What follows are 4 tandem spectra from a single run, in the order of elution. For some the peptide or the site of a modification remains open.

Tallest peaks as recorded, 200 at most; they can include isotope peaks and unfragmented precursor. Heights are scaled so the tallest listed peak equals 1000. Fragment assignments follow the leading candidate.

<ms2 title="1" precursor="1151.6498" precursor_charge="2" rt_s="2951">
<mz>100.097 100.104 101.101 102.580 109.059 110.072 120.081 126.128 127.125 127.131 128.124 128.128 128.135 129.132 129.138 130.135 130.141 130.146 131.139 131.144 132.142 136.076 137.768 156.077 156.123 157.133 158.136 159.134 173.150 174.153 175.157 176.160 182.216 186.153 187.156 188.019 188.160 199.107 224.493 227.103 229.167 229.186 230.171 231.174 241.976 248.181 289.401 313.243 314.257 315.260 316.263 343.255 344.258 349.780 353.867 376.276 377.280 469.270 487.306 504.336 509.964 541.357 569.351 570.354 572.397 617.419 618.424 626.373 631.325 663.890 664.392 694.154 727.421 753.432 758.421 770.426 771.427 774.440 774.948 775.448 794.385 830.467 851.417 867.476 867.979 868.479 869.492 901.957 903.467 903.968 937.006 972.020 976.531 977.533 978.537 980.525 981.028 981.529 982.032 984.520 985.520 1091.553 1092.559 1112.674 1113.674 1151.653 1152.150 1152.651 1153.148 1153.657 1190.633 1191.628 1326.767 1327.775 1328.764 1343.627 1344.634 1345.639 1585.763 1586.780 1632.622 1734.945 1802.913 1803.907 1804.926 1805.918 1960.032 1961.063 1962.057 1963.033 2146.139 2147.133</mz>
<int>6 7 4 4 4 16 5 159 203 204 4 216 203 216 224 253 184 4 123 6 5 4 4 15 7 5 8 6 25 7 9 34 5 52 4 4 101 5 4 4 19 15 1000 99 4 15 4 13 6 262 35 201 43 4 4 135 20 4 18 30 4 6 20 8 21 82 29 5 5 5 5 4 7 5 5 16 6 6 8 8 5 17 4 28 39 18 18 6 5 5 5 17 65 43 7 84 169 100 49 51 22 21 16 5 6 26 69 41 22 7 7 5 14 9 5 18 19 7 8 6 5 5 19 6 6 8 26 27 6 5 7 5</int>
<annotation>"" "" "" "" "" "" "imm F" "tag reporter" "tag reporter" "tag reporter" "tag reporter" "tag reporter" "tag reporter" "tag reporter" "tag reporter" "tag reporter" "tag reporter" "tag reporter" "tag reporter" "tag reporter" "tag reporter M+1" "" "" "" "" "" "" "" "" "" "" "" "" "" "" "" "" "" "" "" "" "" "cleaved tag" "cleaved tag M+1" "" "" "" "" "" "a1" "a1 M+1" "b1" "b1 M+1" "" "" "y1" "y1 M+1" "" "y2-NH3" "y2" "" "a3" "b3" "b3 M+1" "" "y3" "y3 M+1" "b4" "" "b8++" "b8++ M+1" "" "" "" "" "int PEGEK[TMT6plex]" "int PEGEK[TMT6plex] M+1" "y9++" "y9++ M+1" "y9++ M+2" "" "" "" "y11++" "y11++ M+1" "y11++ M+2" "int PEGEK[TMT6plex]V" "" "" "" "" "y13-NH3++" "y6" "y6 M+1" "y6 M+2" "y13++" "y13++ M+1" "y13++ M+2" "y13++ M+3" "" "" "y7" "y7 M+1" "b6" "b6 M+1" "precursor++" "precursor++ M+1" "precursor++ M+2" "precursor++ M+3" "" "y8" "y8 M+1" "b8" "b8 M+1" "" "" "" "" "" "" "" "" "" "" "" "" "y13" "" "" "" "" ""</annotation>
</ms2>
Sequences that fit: {"[TMT6plex]-IPEGEK[TMT6plex]VDFD[Dehydrated]DIQK[TMT6plex]": "toss-up", "[TMT6plex]-IPEGEK[TMT6plex]VDFDD[Dehydrated]IQK[TMT6plex]": "toss-up"}
The fragments leave the site open.

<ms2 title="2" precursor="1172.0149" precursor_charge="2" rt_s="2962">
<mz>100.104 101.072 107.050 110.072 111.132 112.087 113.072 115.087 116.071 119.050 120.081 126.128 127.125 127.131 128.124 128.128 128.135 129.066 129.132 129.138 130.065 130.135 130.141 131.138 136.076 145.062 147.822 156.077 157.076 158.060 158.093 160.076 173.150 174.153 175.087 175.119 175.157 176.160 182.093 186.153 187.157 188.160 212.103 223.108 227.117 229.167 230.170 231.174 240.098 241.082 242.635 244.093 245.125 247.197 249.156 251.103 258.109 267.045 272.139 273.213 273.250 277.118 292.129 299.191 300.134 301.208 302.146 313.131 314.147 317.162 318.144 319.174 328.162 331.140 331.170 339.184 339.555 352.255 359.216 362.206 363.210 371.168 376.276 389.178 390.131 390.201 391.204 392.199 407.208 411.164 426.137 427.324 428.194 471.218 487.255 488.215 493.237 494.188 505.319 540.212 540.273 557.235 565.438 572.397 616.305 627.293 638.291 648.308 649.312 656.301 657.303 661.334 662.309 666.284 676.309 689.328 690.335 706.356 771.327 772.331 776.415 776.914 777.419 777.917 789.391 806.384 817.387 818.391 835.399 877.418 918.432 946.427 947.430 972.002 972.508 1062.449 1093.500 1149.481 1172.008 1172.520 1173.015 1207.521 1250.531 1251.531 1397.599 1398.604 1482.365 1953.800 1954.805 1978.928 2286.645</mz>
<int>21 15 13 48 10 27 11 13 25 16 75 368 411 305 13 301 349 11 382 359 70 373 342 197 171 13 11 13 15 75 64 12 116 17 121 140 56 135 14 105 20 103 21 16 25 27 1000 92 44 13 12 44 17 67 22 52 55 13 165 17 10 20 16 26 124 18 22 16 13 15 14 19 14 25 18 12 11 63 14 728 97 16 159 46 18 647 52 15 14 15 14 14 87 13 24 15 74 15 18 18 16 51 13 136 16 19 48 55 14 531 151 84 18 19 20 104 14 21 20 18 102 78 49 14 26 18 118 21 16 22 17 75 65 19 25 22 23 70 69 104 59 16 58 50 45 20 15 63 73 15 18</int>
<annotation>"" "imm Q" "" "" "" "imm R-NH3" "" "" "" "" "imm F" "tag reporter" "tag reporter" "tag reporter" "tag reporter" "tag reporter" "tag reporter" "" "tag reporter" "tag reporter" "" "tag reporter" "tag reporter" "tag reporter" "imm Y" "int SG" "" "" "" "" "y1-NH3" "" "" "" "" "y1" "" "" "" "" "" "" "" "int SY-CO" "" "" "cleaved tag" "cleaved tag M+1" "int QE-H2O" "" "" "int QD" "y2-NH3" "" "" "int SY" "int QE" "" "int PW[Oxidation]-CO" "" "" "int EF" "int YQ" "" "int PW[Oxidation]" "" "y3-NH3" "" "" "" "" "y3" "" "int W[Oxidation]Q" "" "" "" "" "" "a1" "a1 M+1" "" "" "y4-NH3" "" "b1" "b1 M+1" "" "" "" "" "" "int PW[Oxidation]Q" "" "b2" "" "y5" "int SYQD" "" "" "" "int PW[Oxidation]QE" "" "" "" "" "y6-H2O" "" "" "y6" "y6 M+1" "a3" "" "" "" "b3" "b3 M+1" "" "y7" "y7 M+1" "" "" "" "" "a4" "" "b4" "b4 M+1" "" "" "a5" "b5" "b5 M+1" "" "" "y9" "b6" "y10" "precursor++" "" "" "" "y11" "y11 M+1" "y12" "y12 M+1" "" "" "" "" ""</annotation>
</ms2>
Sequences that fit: {"[TMT6plex]-C[Carbamidomethyl]PW[Oxidation]QEFTSYQDYSSGSR": "likely"}

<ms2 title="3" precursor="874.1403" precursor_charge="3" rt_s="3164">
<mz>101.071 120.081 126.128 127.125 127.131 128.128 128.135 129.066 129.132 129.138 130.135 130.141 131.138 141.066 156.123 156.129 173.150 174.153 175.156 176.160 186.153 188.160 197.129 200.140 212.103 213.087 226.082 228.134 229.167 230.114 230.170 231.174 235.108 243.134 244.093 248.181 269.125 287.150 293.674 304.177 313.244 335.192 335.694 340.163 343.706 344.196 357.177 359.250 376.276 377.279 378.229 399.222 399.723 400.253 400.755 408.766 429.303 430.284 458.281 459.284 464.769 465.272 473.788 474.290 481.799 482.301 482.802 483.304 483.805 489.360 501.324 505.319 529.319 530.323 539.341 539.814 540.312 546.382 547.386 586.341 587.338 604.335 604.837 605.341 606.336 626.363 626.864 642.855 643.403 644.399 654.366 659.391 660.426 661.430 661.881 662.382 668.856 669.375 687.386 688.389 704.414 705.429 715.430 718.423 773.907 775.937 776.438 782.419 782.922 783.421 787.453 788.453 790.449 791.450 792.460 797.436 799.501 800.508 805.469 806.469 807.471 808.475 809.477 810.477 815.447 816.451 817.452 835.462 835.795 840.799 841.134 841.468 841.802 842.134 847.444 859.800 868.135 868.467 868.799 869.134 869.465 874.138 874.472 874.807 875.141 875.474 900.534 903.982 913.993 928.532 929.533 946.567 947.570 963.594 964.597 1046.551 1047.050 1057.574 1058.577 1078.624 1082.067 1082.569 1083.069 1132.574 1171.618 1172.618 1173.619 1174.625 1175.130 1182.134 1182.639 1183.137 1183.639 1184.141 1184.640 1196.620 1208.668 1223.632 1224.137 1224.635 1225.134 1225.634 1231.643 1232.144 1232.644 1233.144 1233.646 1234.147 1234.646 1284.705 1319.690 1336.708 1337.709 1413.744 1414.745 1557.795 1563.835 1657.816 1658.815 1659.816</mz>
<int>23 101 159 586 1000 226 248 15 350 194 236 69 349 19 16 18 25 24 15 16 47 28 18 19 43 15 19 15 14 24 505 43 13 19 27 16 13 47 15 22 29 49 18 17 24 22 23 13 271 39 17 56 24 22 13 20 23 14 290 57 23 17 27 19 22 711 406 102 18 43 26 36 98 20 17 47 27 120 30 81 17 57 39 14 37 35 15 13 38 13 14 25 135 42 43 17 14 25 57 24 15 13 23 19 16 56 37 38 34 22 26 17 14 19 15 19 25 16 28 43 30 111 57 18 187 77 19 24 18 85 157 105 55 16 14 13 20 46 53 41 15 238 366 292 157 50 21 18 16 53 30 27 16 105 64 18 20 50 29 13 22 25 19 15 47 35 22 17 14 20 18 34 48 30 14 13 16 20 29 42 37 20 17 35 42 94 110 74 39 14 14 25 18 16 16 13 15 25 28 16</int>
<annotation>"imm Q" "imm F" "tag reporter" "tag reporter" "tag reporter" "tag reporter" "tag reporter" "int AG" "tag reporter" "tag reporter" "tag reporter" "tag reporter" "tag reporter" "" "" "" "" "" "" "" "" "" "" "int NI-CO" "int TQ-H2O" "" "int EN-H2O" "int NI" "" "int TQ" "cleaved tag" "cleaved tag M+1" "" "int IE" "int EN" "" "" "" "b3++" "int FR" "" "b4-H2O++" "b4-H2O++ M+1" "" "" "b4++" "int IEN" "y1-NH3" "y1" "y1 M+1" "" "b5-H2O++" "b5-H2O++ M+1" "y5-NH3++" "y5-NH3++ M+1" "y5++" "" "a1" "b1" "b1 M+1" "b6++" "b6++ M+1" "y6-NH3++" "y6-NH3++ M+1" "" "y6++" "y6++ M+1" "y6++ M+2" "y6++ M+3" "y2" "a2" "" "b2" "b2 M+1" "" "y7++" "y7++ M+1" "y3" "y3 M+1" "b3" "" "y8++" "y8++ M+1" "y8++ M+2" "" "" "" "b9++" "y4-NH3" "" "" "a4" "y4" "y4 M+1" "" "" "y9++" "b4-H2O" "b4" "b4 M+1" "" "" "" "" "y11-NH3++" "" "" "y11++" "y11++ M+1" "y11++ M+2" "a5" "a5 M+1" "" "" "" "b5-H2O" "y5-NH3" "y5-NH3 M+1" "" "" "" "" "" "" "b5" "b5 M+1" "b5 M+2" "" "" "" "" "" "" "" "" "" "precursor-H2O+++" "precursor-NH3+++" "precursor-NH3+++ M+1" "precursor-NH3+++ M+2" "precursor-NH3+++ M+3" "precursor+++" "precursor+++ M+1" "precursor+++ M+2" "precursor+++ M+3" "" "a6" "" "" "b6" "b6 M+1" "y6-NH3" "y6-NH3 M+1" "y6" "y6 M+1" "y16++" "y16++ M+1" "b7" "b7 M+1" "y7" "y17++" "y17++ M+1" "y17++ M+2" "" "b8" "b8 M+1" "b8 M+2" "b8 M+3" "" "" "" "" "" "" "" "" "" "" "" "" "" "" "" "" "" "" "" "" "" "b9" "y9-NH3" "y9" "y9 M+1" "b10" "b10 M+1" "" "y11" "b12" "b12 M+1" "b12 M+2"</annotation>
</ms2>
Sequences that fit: {"[TMT6plex]-K[Succinyl]AGTQIENIEEDFRNGLK[TMT6plex]": "very likely"}
Modified residues: a TMT 6/10/11-plex tag on the N-terminus, succinylation on K1 and a TMT 6/10/11-plex tag on K18; Bond coverage: 17 of 17; Order not fixed by the main ion series: none

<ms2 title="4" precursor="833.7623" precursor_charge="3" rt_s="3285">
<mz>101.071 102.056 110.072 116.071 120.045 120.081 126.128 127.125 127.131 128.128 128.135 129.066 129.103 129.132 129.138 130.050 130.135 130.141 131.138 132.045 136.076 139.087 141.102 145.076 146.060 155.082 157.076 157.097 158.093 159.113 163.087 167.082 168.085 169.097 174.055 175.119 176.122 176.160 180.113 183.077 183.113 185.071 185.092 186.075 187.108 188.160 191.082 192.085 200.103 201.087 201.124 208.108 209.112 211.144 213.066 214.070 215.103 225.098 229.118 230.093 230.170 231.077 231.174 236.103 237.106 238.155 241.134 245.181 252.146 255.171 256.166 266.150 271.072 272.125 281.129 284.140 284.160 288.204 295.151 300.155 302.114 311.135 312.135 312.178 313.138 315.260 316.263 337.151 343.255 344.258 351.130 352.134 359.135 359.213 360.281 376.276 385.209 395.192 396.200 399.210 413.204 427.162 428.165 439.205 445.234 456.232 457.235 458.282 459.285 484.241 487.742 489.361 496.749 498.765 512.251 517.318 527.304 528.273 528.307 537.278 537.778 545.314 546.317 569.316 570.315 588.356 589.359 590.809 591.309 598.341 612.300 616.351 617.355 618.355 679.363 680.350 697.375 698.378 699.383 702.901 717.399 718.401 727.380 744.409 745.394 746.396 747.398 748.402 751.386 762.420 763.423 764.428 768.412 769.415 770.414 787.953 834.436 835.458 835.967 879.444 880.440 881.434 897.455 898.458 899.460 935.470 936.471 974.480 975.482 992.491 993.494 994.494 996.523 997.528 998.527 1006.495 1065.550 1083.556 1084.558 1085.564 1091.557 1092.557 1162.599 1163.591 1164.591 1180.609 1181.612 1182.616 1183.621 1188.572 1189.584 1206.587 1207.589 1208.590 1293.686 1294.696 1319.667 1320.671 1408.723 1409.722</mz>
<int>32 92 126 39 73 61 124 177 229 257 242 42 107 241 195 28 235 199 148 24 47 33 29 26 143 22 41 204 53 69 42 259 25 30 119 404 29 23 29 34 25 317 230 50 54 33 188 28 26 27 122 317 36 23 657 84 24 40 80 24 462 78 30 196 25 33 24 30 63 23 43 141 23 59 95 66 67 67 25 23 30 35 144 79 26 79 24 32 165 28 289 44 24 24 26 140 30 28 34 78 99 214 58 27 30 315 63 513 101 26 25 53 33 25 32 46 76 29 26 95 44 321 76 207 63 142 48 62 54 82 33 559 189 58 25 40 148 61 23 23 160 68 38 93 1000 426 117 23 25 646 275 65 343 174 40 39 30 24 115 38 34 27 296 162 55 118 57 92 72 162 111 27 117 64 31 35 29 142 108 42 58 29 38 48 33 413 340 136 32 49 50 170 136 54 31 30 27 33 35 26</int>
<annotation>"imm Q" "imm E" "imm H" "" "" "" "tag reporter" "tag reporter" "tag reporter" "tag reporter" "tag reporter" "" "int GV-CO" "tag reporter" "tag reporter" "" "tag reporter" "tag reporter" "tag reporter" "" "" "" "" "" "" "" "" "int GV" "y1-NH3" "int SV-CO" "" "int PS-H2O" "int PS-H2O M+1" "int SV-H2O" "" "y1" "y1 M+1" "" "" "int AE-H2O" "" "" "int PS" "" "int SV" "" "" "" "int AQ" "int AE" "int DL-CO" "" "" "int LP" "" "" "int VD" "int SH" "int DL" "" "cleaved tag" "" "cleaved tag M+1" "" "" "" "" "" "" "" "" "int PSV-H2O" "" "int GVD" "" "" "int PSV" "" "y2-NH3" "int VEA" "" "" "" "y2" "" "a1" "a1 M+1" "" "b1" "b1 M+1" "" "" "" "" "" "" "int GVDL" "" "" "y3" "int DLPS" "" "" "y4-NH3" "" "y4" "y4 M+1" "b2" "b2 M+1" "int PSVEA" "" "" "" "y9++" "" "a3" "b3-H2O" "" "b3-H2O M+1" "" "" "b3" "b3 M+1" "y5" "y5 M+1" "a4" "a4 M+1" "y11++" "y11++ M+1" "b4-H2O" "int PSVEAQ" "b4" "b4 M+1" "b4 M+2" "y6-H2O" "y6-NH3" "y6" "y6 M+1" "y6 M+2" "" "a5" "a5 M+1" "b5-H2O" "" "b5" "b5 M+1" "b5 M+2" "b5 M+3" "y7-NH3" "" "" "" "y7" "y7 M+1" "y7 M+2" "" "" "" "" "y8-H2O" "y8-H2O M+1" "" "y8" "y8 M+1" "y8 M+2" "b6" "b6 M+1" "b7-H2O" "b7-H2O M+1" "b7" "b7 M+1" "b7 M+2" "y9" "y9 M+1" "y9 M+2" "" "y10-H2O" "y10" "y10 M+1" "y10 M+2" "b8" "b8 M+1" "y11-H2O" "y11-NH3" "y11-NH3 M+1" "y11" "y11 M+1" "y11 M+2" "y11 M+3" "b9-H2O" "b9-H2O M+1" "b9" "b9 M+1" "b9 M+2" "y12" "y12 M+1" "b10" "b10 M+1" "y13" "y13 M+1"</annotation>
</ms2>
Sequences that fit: {"[TMT6plex]-IDSAEW[Trp->Kynurenin]GVDLPSVEAQLGSHR": "very likely"}
Modified residues: a TMT 6/10/11-plex tag on the N-terminus and oxidation to kynurenine on W6; Bond coverage: 20 of 20; Order not fixed by the main ion series: none

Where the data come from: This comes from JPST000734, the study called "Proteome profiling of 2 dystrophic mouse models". Species of origin: Mus musculus. The sample: strain: C57BL/6 background; material: tibialis anterior muscle; health: mixed: healthy and Duchenne muscular dystrophy models; time: 16 weeks of age; multiplexed genotypes: wild type, mdx, mdx52 (3 mice each); fraction: IEF fraction 35. Proteolysis was carried out with trypsin. Spectra from Q Exactive, fragmentation method HCD.